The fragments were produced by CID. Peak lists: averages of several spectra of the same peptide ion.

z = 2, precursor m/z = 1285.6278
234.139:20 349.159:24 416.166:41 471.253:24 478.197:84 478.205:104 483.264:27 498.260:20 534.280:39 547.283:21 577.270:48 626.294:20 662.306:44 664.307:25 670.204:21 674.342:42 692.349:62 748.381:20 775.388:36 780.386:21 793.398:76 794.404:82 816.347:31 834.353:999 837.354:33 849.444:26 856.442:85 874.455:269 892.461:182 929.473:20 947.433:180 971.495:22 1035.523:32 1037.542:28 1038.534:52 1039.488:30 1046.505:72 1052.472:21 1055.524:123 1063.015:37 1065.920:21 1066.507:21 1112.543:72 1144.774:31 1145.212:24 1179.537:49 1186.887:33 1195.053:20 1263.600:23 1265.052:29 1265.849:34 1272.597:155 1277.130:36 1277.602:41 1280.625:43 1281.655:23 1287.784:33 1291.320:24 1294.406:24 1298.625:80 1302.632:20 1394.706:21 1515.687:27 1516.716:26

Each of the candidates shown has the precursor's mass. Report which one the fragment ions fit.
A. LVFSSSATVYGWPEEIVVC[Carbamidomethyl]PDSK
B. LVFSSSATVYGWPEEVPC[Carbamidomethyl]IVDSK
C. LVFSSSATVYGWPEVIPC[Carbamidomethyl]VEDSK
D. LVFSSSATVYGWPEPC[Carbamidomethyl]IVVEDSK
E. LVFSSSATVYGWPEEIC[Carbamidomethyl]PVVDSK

Best fit: C

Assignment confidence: 99%
Peak labels: 234.139 (y2); 349.159 (y3); 478.205 (y4); 534.280 (b5); 577.270 (y5); 674.342 (b7-H2O); 692.349 (b7); 775.388 (b8-H2O); 793.398 (b8); 816.347 (y7-H2O); 834.353 (y7); 874.455 (b9-H2O); 892.461 (b9); 947.433 (y8); 1046.505 (y9); 1055.524 (b10); 1112.543 (b11); 1179.537 (y21^2); 1272.597 (y11); 1280.625 (b12-H2O); 1298.625 (b12); 1515.687 (y13)